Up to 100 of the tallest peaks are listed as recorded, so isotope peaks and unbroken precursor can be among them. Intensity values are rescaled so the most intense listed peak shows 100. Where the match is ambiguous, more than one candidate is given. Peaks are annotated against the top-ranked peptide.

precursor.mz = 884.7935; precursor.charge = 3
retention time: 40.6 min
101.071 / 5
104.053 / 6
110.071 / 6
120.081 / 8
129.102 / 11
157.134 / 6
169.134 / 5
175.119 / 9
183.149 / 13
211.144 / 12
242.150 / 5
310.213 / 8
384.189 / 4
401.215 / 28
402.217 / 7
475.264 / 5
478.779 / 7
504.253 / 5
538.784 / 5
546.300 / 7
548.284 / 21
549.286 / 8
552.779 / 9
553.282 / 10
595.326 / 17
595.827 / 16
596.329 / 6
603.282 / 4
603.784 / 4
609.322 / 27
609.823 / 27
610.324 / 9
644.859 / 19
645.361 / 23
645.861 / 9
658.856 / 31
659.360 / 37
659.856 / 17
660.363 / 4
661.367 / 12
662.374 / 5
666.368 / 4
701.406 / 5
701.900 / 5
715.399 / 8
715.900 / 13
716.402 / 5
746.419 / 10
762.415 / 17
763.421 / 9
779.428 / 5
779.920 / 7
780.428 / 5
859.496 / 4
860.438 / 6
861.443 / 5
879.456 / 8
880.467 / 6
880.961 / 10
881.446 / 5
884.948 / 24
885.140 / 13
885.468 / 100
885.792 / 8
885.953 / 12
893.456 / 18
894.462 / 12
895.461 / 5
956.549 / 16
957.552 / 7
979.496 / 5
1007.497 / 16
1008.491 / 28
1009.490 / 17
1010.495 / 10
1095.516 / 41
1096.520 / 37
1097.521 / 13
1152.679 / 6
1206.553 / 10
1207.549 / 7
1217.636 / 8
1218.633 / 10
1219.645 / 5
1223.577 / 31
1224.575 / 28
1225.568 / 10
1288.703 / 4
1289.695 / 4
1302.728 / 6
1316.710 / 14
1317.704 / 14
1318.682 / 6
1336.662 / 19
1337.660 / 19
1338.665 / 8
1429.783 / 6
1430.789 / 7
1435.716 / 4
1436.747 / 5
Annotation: y1 (175.119), y3 (401.215), y4 (548.284), y5 (661.367), y6 (762.415), y7 (893.456), y8 (1008.491), y9 (1095.516), y10 (1223.577), y11 (1336.662), y12 (1435.716), b7 (860.438), b8 (1007.497), b8^2 (504.253), b9^2 (552.779), b10 (1217.636), b10^2 (609.322), b11 (1316.710), b11^2 (658.856), b12 (1429.783), b12^2 (715.399), b13^2 (779.428), y3-17 (384.189), y10-17 (1206.553), y10-18^2 (603.282), a11 (1288.703), internal-PL-28 (183.149), internal-PL (211.144), internal-IQ (242.150), internal-PLV (310.213), immonium Q (101.071), immonium M (104.053), immonium F (120.081), y3 13C (402.217), y4 13C (549.286), b9^2 13C (553.282), y10-18^2 13C (603.784), b10^2 13C (609.823), b10^2 13C2 (610.324), b11^2 13C (659.360), b11^2 13C2 (659.856), b11^2 13C3 (660.363), y5 13C (662.374), b12^2 13C (715.900), b12^2 13C2 (716.402), y6 13C (763.421), b7 13C (861.443), y7 13C (894.462), y7 13C2 (895.461), y8 13C (1009.490), y8 13C2 (1010.495), y9 13C (1096.520), y9 13C2 (1097.521), y10-17 13C (1207.549), b10 13C (1218.633), b10 13C2 (1219.645), y10 13C (1224.575), b11 13C (1317.704), y11 13C (1337.660), y11 13C2 (1338.665), b12 13C (1430.789)
Possible peptides:
1. MSLKRDEFPLVIQSDMTLFPER, near certain
Modified residues: none
Theoretical neutral mass: 2651.3451 Da
Precursor mass error: +5.1 ppm
Matched intensity: 65%
Cleavages seen: 14 of 21
From protein: PDZ/DHR/GLGF domain protein (Amuc_0175, B2ULX5)
Position in protein: 278-299
Organism: Akkermansia muciniphila
Observed mass: 2651.359 Da
Order taken from the database: M1-E7, P20-E21

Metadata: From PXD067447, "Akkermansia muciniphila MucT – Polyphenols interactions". organism=Akkermansia muciniphila ATCC BAA-835. Sample details: strain: MucT (ATCC BAA-835); material: cells; medium: basal medium; treatment: vehicle control; time: 12 h. The sample was digested using trypsin. Spectra were recorded on Orbitrap Exploris 480 using HCD fragmentation.